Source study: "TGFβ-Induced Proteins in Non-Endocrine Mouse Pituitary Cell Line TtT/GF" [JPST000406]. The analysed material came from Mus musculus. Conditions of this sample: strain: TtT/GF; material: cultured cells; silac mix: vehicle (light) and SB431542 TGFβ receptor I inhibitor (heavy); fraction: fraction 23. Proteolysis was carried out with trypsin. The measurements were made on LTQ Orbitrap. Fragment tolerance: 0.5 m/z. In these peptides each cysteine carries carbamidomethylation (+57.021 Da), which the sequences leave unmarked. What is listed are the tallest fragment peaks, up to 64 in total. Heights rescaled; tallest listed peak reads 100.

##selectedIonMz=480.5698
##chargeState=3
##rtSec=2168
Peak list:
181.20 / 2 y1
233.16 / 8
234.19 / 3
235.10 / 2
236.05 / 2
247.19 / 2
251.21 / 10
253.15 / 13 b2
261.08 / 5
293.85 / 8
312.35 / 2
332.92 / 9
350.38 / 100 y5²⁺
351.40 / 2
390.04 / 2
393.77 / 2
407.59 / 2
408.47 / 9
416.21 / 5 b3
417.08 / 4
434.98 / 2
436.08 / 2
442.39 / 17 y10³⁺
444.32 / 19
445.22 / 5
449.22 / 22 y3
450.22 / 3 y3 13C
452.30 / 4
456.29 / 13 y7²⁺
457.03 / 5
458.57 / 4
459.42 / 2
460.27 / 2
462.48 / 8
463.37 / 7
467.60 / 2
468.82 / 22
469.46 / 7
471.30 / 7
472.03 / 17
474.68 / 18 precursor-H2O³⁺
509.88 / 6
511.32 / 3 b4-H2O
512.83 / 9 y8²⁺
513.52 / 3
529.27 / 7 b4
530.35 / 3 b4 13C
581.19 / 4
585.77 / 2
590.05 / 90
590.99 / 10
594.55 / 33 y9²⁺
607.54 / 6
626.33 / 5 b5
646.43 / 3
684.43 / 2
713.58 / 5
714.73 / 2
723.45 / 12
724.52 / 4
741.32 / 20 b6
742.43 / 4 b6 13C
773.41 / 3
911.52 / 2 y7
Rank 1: DHYLPDLHHMR[Label:13C(6)]
Confidence: very strong
Modified residues: a heavy SILAC label on R11; Chemical formula: C57[13C]6H92N20O17S; Cleavages seen: 8 of 10; Protein match: Laminin subunit alpha-5 (Lama5, Q61001); Position in protein: 870-880; Taxon: Mus musculus; Order taken from the database: L7-H8, H9-M10